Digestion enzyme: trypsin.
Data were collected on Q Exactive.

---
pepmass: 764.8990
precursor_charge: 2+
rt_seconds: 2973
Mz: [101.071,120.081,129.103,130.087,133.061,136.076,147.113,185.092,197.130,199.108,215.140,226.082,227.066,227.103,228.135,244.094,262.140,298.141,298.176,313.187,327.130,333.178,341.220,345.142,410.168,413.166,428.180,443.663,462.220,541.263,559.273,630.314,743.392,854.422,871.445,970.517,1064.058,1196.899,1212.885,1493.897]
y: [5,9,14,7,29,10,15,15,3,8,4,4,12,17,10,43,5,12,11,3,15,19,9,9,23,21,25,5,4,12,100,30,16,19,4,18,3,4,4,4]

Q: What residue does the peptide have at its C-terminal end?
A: That is lysine (K).

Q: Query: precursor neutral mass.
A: Using (m/z − 1.00728) × 2, the mass is 1527.783 Da.

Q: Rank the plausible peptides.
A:
1. DQTTLVQLAPEADK 99%

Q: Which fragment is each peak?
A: 147.113: y1, 262.140: y2, 333.178: y3, 462.220: y4, 630.314: y6, 743.392: y7, 871.445: y8, 244.094: b2, 345.142: b3, 559.273: b5, 970.517: b9, 129.103: y1-H2O, 130.087: y1-NH3, 854.422: y8-NH3, 226.082: b2-H2O, 227.066: b2-NH3, 327.130: b3-H2O, 428.180: b4-H2O, 541.263: b5-H2O, 197.130: int TL-H2O, 199.108: int PE-CO, 215.140: int TL, 227.103: int PE, 228.135: int VQ, 298.141: int APE, 313.187: int QLA, 341.220: int LVQ, 413.166: int PEAD, 101.071: Q immonium

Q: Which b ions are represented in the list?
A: b2, b3, b5 and b9.